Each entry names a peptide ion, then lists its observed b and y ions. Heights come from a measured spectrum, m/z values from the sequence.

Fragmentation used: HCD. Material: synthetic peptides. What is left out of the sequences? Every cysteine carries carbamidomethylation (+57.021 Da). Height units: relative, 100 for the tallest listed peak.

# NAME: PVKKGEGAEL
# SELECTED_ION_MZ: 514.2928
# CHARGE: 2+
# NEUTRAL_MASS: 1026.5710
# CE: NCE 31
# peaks
132.102 34 <y1>
197.128 53 <b2>
261.145 9 <y2>
325.223 9 <b3>
384.224 24 <b8^2+>
448.745 100 <b9^2+>
465.766 9 <y9^2+>
575.267 6 <y6>
639.382 8 <b6>
696.404 10 <b7>
703.362 20 <y7>
767.441 37 <b8>
831.457 94 <y8>
896.484 34 <b9>
930.525 42 <y9>
$$$$

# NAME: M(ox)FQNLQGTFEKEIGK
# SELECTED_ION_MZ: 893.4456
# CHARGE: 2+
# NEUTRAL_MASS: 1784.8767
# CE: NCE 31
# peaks
147.113 36 <y1>
204.134 100 <y2>
295.111 64 <b2>
317.218 57 <y3>
423.170 50 <b3>
446.261 36 <y4>
537.213 36 <b4>
574.356 36 <y5>
650.297 57 <b5>
703.398 14 <y6>
746.394 29 <y13^2+>
778.355 14 <b6>
820.393 29 <b14^2+>
951.515 21 <y8>
1008.536 100 <y9>
1136.595 43 <y10>
1249.679 36 <y11>
1363.722 36 <y12>
$$$$

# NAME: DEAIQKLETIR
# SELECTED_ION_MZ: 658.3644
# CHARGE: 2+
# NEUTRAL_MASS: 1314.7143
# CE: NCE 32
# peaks
175.119 13 <y1>
245.077 63 <b2>
288.203 4 <y2>
316.114 100 <b3>
380.240 3 <y6^2+>
389.251 14 <y3>
429.198 14 <b4>
444.269 6 <y7^2+>
500.811 14 <y8^2+>
518.293 20 <y4>
536.330 28 <y9^2+>
557.257 3 <b5>
600.851 13 <y10^2+>
631.377 46 <y5>
759.472 63 <y6>
798.436 5 <b7>
887.531 84 <y7>
927.478 1 <b8>
1000.615 22 <y8>
1071.652 11 <y9>
$$$$

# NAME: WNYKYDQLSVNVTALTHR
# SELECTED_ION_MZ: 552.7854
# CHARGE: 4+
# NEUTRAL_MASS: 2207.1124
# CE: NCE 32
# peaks
175.119 25 <y1>
207.116 7 <y3^2+>
263.658 8 <y4^2+>
299.177 11 <y5^2+>
301.130 6 <b2>
312.178 17 <y2>
349.701 14 <y6^2+>
399.235 2 <y7^2+>
404.235 2 <y11^3+>
413.226 49 <y3>
456.257 11 <y8^2+>
464.193 6 <b3>
505.791 6 <y9^2+>
526.310 59 <y4>
549.307 13 <y10^2+>
556.264 2 <b8^2+>
592.288 5 <b4>
597.347 100 <y5>
599.780 3 <b9^2+>
605.849 6 <y11^2+>
698.394 92 <y6>
706.336 9 <b11^2+>
797.463 20 <y7>
870.378 3 <b6>
911.506 18 <y8>
998.437 5 <b7>
1097.606 3 <y10>
1111.521 6 <b8>
$$$$

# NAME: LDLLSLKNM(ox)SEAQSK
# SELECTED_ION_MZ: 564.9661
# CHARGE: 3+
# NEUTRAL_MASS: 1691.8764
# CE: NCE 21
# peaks
229.118 22 <b2>
342.202 25 <b3>
433.241 3 <y4>
455.286 9 <b4>
455.700 1 <y8^2+>
519.748 7 <y9^2+>
522.792 2 <b9^2+>
542.318 3 <b5>
562.283 3 <y5>
576.290 17 <y10^2+>
619.806 100 <y11^2+>
649.315 3 <y6>
676.348 61 <y12^2+>
732.890 64 <y13^2+>
790.403 25 <y14^2+>
$$$$